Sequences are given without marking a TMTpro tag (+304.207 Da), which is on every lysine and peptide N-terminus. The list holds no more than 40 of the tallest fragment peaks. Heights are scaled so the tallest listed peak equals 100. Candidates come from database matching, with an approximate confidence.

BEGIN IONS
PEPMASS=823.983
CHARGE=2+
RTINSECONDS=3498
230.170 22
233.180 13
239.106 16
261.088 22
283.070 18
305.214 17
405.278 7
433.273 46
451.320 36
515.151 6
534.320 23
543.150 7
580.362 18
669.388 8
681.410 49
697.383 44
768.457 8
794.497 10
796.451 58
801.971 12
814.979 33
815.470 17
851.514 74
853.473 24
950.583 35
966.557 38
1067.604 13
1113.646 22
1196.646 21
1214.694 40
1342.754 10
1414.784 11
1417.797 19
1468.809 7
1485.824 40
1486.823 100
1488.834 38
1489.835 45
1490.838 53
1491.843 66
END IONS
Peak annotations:
305.214  intact tag
405.278  a1
433.273  b1
451.320  y1
534.320  b2
580.362  y2
669.388  a3
681.410  y3
697.383  b3
768.457  a4
794.497  y4
796.451  b4
814.979  p-H2O^2+
815.470  p-NH3^2+
851.514  y5
853.473  b5
950.583  y6
966.557  b6
1067.604  b7
1113.646  y7
1196.646  b8
1214.694  y8
Sequences that fit:
- QTYVGITEK | confident, 99%
Molecular formula: C62[13C]14H125N13[15N]4O22; Explained intensity: 56%; Bonds covered: 8 of 8; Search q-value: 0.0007; Species: Homo sapiens; Peptide ends: one end was not made by the enzyme

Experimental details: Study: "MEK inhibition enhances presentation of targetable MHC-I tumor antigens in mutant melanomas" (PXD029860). Biological source: Homo sapiens. Sample details: strain: IPC-298; material: melanoma cells. enzyme=trypsin. Fragmentation was carried out by HCD, with Orbitrap Exploris 480 as the instrument.